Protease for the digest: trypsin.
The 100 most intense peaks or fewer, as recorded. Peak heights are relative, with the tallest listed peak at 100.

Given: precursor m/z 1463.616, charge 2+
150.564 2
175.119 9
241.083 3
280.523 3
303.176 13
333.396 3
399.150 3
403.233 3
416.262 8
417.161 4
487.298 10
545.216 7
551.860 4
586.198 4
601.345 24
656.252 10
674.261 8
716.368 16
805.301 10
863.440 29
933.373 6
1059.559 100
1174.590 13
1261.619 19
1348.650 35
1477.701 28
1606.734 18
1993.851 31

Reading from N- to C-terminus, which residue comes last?
Arginine, R.

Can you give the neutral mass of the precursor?
2925.217 Da [(m/z − 1.00728) × 2].

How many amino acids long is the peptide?
Residue count: 25.

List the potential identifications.
GEETQEMQEEEEESSDPVFDNAIQR (prob. 99%)

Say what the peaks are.
m/z 175.119: y1
m/z 303.176: y2
m/z 399.150: b4-H2O
m/z 416.262: y3
m/z 417.161: b4
m/z 487.298: y4
m/z 545.216: b5
m/z 601.345: y5
m/z 656.252: b6-H2O
m/z 674.261: b6
m/z 716.368: y6
m/z 805.301: b7
m/z 863.440: y7
m/z 933.373: b8
m/z 1059.559: y9
m/z 1174.590: y10
m/z 1261.619: y11
m/z 1348.650: y12
m/z 1477.701: y13
m/z 1606.734: y14
m/z 1993.851: y17

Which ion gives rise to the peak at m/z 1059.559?
The peak at m/z 1059.559 is assigned to y9, which represents the last 9 residues (PVFDNAIQR), charge 1+.

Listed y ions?
y1, y2, y3, y4, y5, y6, y7, y9, y10, y11, y12, y13, y14 and y17.

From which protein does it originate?
Protein transport protein SEC31 homolog B (SEC31B, Q8L611), residues 546 to 570 (other genes whose proteins hold it: 4).